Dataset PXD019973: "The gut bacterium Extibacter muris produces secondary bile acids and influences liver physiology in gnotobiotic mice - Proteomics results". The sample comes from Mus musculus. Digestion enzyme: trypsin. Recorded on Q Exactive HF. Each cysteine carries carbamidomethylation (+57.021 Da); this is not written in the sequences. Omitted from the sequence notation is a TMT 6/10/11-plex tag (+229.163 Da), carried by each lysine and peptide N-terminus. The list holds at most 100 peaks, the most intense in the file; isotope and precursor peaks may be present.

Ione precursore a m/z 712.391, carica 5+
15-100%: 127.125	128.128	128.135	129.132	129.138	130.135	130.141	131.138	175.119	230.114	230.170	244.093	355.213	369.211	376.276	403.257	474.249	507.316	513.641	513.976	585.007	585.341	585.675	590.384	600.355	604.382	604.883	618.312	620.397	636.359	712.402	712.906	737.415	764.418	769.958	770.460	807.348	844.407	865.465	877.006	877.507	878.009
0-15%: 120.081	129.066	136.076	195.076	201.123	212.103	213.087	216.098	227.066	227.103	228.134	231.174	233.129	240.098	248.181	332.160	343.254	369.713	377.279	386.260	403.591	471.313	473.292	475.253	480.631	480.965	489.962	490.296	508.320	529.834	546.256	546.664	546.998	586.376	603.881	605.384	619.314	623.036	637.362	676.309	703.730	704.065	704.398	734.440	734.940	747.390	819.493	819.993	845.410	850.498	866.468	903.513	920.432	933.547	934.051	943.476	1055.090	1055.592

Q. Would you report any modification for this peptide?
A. No, nothing to report.

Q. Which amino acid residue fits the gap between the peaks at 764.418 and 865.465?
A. The distance between the peaks is 101.047, which fits the residue mass of threonine (T), 101.048.

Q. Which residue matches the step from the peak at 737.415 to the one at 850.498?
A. The two peaks differ by 113.083; this matches leucine or isoleucine (L/I), residue mass 113.084.

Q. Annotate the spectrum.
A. 127.125 reporter, 128.128 reporter, 128.135 reporter, 129.132 reporter, 129.138 reporter, 130.135 reporter, 130.141 reporter, 131.138 reporter, 136.076 imm. Y, 212.103 int TQ-H2O, 216.098 int NT, 228.134 int IN, 230.114 int TQ, 230.170 whole tag, 231.174 whole tag 13C, 244.093 int QD, 332.160 int PYA, 343.254 b1, 369.211 b4++, 369.713 b4++ 13C, 376.276 y1, 377.279 y1 13C, 403.257 b6+++, 403.591 b6+++ 13C, 471.313 b2, 489.962 b8+++, 490.296 b8+++ 13C, 507.316 y2, 508.320 y2 13C, 513.641 b9+++, 513.976 b9+++ 13C, 546.256 int PYAVD, 546.664 b10+++, 546.998 b10+++ 13C, 585.007 b11+++, 585.341 b11+++ 13C, 585.675 b11+++ 13C2, 600.355 b3, 604.382 b6++, 604.883 b6++ 13C, 605.384 b6++ 13C2, 636.359 y3, 637.362 y3 13C, 703.730 b14+++, 704.065 b14+++ 13C, 704.398 b14+++ 13C2, 734.440 b8++, 734.940 b8++ 13C, 737.415 b4, 747.390 y4-NH3, 764.418 y4, 769.958 b9++, 770.460 b9++ 13C, 819.493 b10++, 819.993 b10++ 13C, 850.498 b5, 865.465 y5, 866.468 y5 13C, 877.006 b11++, 877.507 b11++ 13C, 878.009 b11++ 13C2, 933.547 b12++, 934.051 b12++ 13C, 1055.090 b14++, 1055.592 b14++ 13C

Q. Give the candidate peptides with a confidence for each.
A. LQEHLKPYAVDLQDQINTQTQEMK
Certainty: 99%

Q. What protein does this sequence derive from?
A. Apolipoprotein A-IV (Apoa4, P06728), residues 131 to 154.